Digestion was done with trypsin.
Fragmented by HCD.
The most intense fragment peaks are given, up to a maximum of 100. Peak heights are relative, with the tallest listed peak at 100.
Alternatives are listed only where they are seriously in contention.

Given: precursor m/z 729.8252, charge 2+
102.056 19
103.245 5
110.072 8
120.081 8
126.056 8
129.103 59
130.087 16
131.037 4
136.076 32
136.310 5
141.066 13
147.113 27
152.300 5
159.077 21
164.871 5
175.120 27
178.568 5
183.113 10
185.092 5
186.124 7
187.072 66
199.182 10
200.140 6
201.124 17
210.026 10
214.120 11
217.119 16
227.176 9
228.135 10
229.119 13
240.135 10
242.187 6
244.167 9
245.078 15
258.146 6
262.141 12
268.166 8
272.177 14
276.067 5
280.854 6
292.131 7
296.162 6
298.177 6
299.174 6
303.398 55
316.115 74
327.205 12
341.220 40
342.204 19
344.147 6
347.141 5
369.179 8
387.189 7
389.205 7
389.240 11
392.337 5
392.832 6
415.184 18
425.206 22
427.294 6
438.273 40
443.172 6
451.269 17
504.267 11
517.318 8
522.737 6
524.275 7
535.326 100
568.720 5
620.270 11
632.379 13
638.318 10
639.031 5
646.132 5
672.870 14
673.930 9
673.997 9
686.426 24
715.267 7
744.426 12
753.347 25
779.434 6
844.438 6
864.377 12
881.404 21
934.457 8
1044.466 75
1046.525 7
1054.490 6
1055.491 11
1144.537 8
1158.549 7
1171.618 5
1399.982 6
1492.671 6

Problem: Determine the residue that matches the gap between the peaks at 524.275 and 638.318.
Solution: Difference 114.043, in line with asparagine (N) (residue mass 114.043).

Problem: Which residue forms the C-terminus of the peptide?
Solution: The residue is lysine (K).

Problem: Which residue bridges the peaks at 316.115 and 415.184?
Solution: Spacing 99.069 -> valine (V), residue mass 99.068.

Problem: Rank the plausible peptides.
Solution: ADEVYQDNVYDK
Chance of being right: 0.99

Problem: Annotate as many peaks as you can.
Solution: y1+ at 147.11, y2+ at 262.14, y3+ at 425.21, y4+ at 524.28, y5+ at 638.32, y6+ at 753.35, y7+ at 881.40, y8+ at 1044.47, y8++ at 522.74, b2+ at 187.07, b3+ at 316.12, b4+ at 415.18, y1-H2O+ at 129.10, y1-NH3+ at 130.09, y7-NH3+ at 864.38, a2+ at 159.08, a4+ at 387.19, int(DEV) at 344.15, Imm-E at 102.06, Imm-Y at 136.08

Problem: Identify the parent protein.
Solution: alanine transaminase (Alat, Q9VYD9), residues 351 to 362.

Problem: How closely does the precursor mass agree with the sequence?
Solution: +3.3 ppm, based on a calculated m/z of 729.8228.

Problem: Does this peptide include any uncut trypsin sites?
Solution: No missed cleavages.